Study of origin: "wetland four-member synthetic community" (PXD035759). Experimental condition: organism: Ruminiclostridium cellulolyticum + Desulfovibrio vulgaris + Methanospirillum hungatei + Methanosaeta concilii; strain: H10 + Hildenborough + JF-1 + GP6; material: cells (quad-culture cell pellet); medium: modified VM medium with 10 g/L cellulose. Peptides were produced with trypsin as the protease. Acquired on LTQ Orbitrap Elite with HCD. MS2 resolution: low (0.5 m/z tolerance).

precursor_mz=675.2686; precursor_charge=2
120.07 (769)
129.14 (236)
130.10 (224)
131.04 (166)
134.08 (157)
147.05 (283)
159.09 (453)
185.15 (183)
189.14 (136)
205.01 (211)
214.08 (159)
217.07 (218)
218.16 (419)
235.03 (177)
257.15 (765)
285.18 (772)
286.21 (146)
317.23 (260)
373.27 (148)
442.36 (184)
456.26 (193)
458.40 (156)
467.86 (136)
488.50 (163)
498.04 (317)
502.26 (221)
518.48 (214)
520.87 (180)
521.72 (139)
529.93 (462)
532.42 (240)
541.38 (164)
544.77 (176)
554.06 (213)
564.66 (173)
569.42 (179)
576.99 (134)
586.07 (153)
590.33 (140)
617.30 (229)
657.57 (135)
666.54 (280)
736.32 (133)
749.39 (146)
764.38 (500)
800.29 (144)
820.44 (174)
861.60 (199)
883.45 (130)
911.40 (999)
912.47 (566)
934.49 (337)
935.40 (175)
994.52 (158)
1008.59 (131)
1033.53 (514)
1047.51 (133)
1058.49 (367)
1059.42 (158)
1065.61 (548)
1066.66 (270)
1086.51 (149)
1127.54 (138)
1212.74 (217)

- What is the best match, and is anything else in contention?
  DTERDFFM(ox)SAD
Chance of being right: 99%

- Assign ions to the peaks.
  134.08 y1+; 205.01 y2+; 217.07 b2+; 502.26 b4+; 617.30 b5+; 764.38 b6+; 911.40 b7+; 456.26 b7++; 1058.49 b8+; 529.93 b8++; 1127.54 b9-H2O+; 189.14 a2+; 736.32 a6+; 883.45 a7+; 666.54 prec-H2O++; 120.07 Imm-F; 912.47 b7+ isotope; 1059.42 b8+ isotope

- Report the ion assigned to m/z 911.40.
  m/z 911.40 is identified as b7+, representing the first 7 residues (DTERDFF), charge 1+.